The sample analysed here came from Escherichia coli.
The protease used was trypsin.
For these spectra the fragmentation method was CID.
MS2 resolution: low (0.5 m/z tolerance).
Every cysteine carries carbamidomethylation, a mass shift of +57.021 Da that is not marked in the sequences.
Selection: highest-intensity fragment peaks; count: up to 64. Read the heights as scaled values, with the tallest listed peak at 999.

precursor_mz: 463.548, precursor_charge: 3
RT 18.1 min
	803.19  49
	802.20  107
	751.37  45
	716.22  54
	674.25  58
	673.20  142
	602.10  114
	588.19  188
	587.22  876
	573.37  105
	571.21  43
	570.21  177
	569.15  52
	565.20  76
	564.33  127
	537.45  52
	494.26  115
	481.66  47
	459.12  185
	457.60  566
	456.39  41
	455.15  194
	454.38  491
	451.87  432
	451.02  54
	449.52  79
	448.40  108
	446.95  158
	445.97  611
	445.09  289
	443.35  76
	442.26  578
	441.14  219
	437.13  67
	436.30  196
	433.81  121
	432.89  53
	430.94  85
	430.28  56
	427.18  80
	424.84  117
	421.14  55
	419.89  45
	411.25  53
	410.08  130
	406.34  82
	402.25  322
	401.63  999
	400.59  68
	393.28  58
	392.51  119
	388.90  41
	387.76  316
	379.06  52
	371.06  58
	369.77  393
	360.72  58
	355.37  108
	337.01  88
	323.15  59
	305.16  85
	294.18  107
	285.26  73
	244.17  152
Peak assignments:
244.17,y2
402.25,y4
459.12,y5
587.22,y6
294.18,y6^2+
716.22,y7
602.10,b5
673.20,b6
337.01,b6^2+
802.20,b7
401.63,b7^2+
494.26,b9^2+
573.37,b11^2+
441.14,y5-H2O
427.18,a4
457.60,prec-H2O^3+
588.19,y6 isotope
674.25,b6 isotope
803.19,b7 isotope
Sequences that fit:
1. M(+15.99)LHGM(+15.99)AEQGSAPK	99%
PTMs: oxidation on M1 and oxidation on M5 | Monoisotopic mass: 1387.6224 Da | Matched intensity: 42% | Bond coverage: 6 of 12 | From protein: Proline-specific permease ProY (proY, P0AAE4)